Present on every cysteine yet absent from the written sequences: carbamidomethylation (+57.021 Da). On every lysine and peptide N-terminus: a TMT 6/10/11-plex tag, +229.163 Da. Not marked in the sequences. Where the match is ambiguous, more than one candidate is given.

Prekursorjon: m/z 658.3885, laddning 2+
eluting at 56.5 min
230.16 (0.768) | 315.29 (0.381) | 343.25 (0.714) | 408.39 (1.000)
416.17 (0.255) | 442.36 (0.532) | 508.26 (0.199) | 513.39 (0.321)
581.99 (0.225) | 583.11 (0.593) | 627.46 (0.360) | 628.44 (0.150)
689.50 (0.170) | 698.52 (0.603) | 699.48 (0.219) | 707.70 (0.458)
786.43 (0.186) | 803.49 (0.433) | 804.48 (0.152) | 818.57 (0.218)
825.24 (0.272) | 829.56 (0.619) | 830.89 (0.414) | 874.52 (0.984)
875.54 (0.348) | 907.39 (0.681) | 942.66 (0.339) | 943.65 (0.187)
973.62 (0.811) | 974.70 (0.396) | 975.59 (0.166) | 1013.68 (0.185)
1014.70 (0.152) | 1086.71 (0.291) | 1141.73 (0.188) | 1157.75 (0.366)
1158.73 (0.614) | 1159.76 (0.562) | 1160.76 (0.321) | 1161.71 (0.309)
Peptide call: LVANAMLAQR (very strong, 99%)
PTMs: only the fixed ones; Formula: C54[13C]4H103N16[15N]O15S; Theoretical neutral mass: 1314.7645 Da; Order not fixed by the main ion series: none
Peak assignments: {"874.52": "y8", "973.62": "y9", "343.25": "b1", "829.56": "b6", "698.52": "b5", "442.36": "b2", "803.49": "y7", "974.70": "y9 iso1", "315.29": "a1", "627.46": "b4", "875.54": "y8 iso1", "942.66": "b7", "513.39": "b3", "699.48": "b5 iso1", "1141.73": "b9", "943.65": "b7 iso1", "786.43": "y7-NH3", "1013.68": "b8", "689.50": "y6", "804.48": "y7 iso1", "1014.70": "b8 iso1", "628.44": "b4 iso1"}

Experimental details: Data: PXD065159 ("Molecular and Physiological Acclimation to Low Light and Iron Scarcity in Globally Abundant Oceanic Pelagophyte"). Organism: Pelagomonas calceolata. The sample: strain: CCMP1756; material: cells; medium: Aquil synthetic seawater; mixed conditions: iron replete, deplete and resupply at high and low light, day and night, plus pooled reference; fraction: 10. Digested with trypsin. Data were collected with CID fragmentation on LTQ Orbitrap Velos. Fragments were measured at unit resolution, so match them within 0.5 m/z.